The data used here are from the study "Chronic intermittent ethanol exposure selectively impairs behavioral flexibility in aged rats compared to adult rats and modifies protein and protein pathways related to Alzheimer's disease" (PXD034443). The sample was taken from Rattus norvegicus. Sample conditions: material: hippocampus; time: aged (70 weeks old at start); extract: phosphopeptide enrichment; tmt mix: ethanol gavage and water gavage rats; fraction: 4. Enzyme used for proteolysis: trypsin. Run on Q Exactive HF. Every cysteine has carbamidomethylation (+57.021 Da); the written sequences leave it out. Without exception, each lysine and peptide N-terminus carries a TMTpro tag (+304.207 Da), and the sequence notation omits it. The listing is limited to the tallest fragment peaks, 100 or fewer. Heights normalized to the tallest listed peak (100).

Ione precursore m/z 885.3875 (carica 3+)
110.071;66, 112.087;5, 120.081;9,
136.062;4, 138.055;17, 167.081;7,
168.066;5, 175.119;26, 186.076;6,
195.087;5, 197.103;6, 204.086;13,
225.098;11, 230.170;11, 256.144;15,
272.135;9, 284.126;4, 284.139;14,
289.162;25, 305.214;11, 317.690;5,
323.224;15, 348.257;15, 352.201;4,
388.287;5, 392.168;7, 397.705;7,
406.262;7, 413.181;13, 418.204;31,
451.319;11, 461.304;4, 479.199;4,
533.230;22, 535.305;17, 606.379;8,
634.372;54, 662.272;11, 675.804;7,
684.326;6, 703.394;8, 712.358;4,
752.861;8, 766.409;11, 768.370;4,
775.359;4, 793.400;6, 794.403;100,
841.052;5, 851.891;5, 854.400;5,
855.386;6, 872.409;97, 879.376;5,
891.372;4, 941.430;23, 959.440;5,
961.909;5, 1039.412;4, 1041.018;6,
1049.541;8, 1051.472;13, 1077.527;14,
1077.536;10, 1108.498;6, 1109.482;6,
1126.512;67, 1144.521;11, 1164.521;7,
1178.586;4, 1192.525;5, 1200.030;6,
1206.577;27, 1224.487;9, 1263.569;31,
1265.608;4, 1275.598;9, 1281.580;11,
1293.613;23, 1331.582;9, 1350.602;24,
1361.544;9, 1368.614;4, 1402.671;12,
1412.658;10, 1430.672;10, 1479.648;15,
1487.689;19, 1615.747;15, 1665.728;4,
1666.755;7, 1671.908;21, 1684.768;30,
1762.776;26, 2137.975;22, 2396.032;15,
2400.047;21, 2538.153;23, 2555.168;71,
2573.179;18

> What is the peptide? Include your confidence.
- TEVCPWESHGQS(+79.97)PLEDENR (99%)

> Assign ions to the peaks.
794.403 = b4, 872.409 = y7, 1126.512 = y10-H3PO4, 110.071 = Imm-H, 634.372 = b3, 1263.569 = y11-H3PO4, 418.204 = y3, 1684.768 = b12-H3PO4, 1206.577 = b7, 175.119 = y1, 1762.776 = y15-H3PO4, 289.162 = y2, 1350.602 = y12-H3PO4, 941.430 = y8-H3PO4, 1293.613 = b8, 533.230 = y4, 1487.689 = b10, 535.305 = b2, 1479.648 = y13-H3PO4, 1615.747 = b11, 256.144 = internal-PW-CO, 284.139 = internal-PW, 413.181 = internal-PWE, 1402.671 = a9, 305.214 = whole tag, 225.098 = internal-SH, 766.409 = a4, 662.272 = y5, 1430.672 = b9, 1412.658 = b9-H2O, 1077.536 = b6, 1275.598 = b8-H2O, 1224.487 = y10, 272.135 = y2-NH3, 1361.544 = y11, 606.379 = a3, 1049.541 = a6, 406.262 = b1, 675.804 = y12-H3PO4^2+, 197.103 = internal-SH-CO, 855.386 = y7-NH3, 854.400 = y7-H2O, 195.087 = internal-HG, 112.087 = Imm-R-NH3, 879.376 = parent-H2O^3+, 961.909 = y16-H3PO4^2+, 1178.586 = a7, 1265.608 = a8, 775.359 = y6, 1665.728 = y14-H3PO4, 1039.412 = y8

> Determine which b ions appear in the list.
b1, b2, b3, b4, b6, b7, b8, b9, b10 and b11.